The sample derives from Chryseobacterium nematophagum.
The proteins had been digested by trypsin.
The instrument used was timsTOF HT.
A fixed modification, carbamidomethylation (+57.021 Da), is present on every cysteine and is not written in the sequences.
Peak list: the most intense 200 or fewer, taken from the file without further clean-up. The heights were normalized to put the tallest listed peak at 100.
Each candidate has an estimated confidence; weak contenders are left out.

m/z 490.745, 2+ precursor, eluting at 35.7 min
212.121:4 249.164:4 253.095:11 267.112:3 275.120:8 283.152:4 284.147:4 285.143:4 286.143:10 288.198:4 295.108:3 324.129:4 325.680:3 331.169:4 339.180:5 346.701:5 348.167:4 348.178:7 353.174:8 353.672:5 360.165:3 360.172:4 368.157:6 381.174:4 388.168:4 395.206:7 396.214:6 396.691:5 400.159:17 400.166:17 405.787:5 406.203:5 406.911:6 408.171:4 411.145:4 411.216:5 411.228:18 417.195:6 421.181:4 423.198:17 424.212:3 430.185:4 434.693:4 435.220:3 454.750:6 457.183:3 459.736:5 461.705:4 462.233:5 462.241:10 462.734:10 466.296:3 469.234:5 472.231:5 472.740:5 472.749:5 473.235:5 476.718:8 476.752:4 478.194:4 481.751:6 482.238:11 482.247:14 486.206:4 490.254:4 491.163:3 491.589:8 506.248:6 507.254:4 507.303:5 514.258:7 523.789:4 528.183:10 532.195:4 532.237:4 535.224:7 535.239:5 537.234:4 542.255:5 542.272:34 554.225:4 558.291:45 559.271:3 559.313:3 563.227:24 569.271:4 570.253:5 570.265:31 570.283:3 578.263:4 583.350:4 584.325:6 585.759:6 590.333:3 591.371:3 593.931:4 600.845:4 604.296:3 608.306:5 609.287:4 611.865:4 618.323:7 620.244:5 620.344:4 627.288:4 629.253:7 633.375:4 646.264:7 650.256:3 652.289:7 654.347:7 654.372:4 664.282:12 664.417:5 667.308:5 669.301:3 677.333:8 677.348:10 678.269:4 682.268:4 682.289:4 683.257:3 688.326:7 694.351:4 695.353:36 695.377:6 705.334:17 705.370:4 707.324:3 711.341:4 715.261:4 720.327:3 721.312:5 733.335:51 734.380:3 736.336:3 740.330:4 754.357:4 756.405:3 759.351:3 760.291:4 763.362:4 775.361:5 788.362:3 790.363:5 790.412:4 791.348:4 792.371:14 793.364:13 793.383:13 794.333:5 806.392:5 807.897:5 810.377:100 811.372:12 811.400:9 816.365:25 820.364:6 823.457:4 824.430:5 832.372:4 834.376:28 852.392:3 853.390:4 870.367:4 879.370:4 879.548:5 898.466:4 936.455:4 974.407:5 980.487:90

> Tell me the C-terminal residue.
Lysine, written K.

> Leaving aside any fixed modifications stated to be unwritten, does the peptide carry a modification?
No modification to report.

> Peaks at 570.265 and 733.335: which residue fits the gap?
The two peaks differ by 163.070; this matches tyrosine (Y), residue mass 163.063.

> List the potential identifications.
GIDHFYTK
Posterior probability: 0.99

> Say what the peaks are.
411.228 → y3 +YTK
558.291 → y4 +F
695.353 → y5 +H
348.178 → y5++
810.377 → y6 +D
462.233 → y7++ +I
286.143 → b3 +GID
423.198 → b4 +H
570.265 → b5 +F
733.335 → b6 +Y
834.376 → b7 +T
677.333 → y5-H2O
792.371 → y6-H2O
793.364 → y6-NH3
396.691 → y6-H2O++
816.365 → b7-H2O
395.206 → a4
542.272 → a5
705.334 → a6
482.238 → precursor-NH3++
980.487 → precursor
253.095 → int DH
400.159 → int DHF
563.227 → int DHFY

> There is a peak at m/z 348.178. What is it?
For m/z 348.178, the assignment is y5++: the last 5 residues (HFYTK), charge 2+.

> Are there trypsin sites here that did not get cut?
It has none.